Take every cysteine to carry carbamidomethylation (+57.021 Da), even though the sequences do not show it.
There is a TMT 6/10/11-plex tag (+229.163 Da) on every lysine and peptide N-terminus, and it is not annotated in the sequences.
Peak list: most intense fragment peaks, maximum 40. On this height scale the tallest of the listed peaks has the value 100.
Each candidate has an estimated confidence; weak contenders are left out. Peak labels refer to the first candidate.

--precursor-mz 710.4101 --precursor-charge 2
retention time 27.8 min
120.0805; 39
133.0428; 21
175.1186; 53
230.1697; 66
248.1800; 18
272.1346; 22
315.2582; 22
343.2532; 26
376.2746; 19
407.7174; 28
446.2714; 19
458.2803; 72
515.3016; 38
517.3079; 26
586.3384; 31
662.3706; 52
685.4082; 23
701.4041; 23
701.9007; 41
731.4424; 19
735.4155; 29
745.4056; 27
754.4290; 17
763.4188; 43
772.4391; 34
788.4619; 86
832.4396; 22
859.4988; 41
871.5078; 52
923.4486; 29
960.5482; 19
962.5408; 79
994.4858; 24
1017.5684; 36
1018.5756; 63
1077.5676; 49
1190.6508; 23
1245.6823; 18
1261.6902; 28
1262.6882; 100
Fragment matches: 175.12 -> y1 +R; 735.42 -> y6; 962.54 -> y8 +QV; 1077.57 -> y9 +N[Deamidated]; 343.25 -> b1 +L; 458.28 -> b2 +N[Deamidated]; 586.34 -> b3 +Q; 685.41 -> b4 +V; 772.44 -> b5 +S; 871.51 -> b6 +V; 1018.58 -> b7 +F; 272.13 -> y2-NH3; 754.43 -> b5-H2O; 315.26 -> a1; 701.40 -> p-H2O^2+; 701.90 -> p-NH3^2+; 120.08 -> F immonium; 230.17 -> intact tag
Call: LN[Deamidated]QVSVFINR
Est. probability: 0.99
Molecular formula: C61[13C]4H107N16[15N]O18
Calculated monoisotopic mass: 1418.8085 Da
Protein: Cytochrome c oxidase subunit 2 (CTHT_m000310, G1DJA1)
Order taken from the database: I8-N9

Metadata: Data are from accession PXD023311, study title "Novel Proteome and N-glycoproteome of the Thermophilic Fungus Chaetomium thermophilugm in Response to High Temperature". The analysed material came from Thermochaetoides thermophila. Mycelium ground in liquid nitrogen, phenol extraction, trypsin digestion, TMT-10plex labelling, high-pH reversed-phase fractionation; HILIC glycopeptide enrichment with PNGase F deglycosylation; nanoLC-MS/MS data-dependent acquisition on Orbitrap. Recorded for this sample: strain: CGMCC 3.17990; material: mycelium; medium: CCM medium; time: 3 days growth; temperature: 30, 50 and 55 °C mixed in one TMT set; fraction: 4. Protease for the digest: trypsin. MS2 spectra: HCD, acquired on Q Exactive Plus.